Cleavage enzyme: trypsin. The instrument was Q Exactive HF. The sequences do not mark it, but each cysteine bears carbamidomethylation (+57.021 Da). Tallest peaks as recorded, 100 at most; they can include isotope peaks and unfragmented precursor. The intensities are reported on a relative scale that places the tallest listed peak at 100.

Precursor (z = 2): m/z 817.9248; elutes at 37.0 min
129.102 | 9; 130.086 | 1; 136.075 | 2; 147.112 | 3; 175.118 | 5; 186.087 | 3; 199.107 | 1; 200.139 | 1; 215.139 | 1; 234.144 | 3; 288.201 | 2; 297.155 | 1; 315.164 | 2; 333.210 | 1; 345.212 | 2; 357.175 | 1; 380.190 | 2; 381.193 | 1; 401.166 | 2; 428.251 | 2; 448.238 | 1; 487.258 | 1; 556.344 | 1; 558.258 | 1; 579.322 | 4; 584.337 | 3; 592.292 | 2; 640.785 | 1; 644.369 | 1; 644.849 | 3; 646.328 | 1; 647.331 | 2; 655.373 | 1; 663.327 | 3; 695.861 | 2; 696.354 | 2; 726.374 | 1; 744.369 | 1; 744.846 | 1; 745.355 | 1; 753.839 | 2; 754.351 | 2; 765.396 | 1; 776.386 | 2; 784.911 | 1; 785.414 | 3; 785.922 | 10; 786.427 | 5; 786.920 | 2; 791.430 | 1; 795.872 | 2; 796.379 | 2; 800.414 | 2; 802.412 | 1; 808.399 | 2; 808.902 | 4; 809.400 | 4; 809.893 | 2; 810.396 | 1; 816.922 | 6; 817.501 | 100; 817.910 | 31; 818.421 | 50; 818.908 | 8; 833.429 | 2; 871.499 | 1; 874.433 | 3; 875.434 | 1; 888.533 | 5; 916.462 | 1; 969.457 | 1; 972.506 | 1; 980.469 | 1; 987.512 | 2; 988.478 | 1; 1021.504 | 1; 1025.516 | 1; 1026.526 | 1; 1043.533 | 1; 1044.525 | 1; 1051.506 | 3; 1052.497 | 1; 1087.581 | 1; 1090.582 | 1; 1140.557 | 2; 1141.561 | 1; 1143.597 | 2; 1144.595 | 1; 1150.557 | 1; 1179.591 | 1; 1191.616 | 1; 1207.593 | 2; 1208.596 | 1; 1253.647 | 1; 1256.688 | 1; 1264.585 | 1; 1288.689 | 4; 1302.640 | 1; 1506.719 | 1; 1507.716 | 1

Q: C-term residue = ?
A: K, lysine.

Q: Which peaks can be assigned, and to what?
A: 147.112 [y1 +K], 234.144 [y2 +S], 333.210 [y3 +V], 448.238 [y4 +D], 592.292 [y6 +GS], 663.327 [y7 +A], 833.429 [y9 +GI], 980.469 [y10 +M[+15.9949]], 1051.506 [y11 +A], 1150.557 [y12 +V], 1207.593 [y13 +G], 1506.719 [y16 +ADI], 200.139 [b2 +KA], 315.164 [b3 +D], 428.251 [b4 +I], 584.337 [b6 +GV], 655.373 [b7 +A], 802.412 [b8 +M[+15.9949]], 972.506 [b10 +GI], 1043.533 [b11 +A], 1302.640 [b14 +GSD], 129.102 [y1-H2O], 130.086 [y1-NH3], 380.190 [y8-NH3^2], 987.512 [y11-CH4SO], 1143.597 [y13-CH4SO], 745.355 [y16-NH3^2], 297.155 [b3-H2O], 556.344 [a6], 785.922 [prec-CH4SO^2], 808.902 [prec-H2O^2], 357.175 [int(ADIG)], 786.427 [prec-CH4SO^2 M+1], 809.400 [prec-H2O^2 M+1], 1144.595 [y13-CH4SO M+1], 1208.596 [y13 M+1], 1507.716 [y16 M+1]

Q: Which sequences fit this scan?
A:
1) KADIGVAM[+15.9949]GIAGSDVSK - 0.99
Likely co-fragmented peptide: ANYPTSDPIVPHPTK, charge 2, m/z 818.92; its peaks: 186.087 [b2], 345.212 [y3], 579.322 [y5], 1090.582 [y10], 1288.689 [y12]